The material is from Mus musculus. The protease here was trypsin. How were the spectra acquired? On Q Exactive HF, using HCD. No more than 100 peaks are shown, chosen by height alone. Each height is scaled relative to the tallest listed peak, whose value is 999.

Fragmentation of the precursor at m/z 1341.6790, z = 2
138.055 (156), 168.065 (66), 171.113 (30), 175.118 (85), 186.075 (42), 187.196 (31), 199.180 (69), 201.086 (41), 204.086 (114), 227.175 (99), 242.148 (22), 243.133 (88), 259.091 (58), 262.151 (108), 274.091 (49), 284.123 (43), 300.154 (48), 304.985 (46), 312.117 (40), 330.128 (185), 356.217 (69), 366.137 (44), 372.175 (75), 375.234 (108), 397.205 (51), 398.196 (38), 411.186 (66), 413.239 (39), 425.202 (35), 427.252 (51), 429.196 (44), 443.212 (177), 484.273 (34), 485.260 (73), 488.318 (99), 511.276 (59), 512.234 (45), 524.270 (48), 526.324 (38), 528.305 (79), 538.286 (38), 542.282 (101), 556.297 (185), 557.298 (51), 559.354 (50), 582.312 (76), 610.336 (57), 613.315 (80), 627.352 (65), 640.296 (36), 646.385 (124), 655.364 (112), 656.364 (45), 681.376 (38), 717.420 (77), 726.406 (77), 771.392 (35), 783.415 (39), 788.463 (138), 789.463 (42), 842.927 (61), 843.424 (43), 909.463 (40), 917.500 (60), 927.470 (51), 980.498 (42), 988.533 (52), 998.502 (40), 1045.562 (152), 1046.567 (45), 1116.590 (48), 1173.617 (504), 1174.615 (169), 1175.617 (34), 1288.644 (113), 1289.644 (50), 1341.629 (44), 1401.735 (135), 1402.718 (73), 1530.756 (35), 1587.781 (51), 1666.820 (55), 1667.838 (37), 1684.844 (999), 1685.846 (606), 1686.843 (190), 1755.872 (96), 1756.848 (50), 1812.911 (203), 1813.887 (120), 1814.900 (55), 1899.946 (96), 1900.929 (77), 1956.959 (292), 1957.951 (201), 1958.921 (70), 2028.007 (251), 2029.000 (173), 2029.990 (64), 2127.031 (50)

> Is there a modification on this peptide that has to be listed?
Nope.

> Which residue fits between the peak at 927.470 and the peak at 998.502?
A difference of 71.032 is observed; it matches alanine (A), residue mass 71.037.

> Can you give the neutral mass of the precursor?
Neutral mass: 2681.343 Da; formula: (m/z − 1.00728) × 2.

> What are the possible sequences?
- LLEEAVAGSGAPGELDGAGAEAASALLSR (near certain)

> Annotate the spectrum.
y1: 175.118
y2: 262.151
y3: 375.234
y4: 488.318
y5: 559.354
y6: 646.385
y7: 717.420
y8: 788.463
y9: 917.500
y10: 988.533
y11: 1045.562
y12: 1116.590
y13: 1173.617
y14: 1288.644
y15: 1401.735
y16: 1530.756
y17: 1587.781
y18: 1684.844
y18²⁺: 842.927
y19: 1755.872
y20: 1812.911
y21: 1899.946
y22: 1956.959
y23: 2028.007
y24: 2127.031
b2: 227.175
b3: 356.217
b4: 485.260
b5: 556.297
b6: 655.364
b7: 726.406
b8: 783.415
b10: 927.470
b11: 998.502
y18-H2O: 1666.820
b5-H2O: 538.286
b10-H2O: 909.463
b11-H2O: 980.498
a2: 199.180
AV internal: 171.113
EA internal: 201.086
AVA internal: 242.148
LE internal: 243.133
EE internal: 259.091
PGE internal: 284.123
EAV internal: 300.154
EEA-H2O internal: 312.117
EEA internal: 330.128
LEE internal: 372.175
PGEL internal: 397.205
EEAV internal: 429.196
LEEA internal: 443.212
PGELD internal: 512.234
b5+i: 557.298
b6+i: 656.364
y8+i: 789.463
y18²⁺+i: 843.424
y11+i: 1046.567
y13+i: 1174.615
y13+2i: 1175.617
y14+i: 1289.644
y18-H2O+i: 1667.838
y18+i: 1685.846
y18+2i: 1686.843
y22+i: 1957.951
y23+i: 2029.000
y23+2i: 2029.990

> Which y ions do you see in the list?
y1, y2, y3, y4, y5, y6, y7, y8, y9, y10, y11, y12, y13, y14, y15, y16, y17, y18, y19, y20, y21, y22, y23 and y24.

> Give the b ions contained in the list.
b2, b3, b4, b5, b6, b7, b8, b10 and b11.

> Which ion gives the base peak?
The ion y18 accounts for m/z 1684.844: the last 18 residues (PGELDGAGAEAASALLSR), charge 1+.

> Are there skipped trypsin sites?
None present.